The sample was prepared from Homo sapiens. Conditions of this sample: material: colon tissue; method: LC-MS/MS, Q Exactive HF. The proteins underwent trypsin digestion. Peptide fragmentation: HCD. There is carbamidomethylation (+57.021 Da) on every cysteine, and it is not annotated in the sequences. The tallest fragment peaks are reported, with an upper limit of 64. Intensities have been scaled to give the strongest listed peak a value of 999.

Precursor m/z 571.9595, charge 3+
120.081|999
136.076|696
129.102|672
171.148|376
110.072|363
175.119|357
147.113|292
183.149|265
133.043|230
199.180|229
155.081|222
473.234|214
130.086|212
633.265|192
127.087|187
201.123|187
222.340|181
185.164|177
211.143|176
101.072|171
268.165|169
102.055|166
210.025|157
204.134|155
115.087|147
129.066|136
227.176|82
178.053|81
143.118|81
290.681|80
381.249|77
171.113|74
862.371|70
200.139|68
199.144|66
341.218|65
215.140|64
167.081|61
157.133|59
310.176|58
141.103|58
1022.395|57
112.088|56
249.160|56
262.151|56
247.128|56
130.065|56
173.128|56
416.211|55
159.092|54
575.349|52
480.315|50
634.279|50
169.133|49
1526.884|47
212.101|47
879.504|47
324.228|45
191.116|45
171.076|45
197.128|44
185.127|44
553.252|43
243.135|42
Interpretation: VVGPLLLCTQCGPDGK
Probability: 99%
Next best: none found
Mods: only the fixed ones; Chemical formula: C73H124N20O23S2; Intensity explained: 29%; Bonds covered: 8 of 15; Observed mass: 1712.857 Da; Order not shown by the fragments: G3-L7, T9-Q10, P13-D14
Assigned peaks:
ion	m/z
immonium Q	101.072
y1-H2O+	129.102
y1-NH3+	130.086
immonium C(cam)	133.043
y1+	147.113
a2+	171.148
b2+	199.144
y2+	204.134
y4+	416.211
y5+	473.234
y6+	633.265
y8+	862.371
y9+	1022.395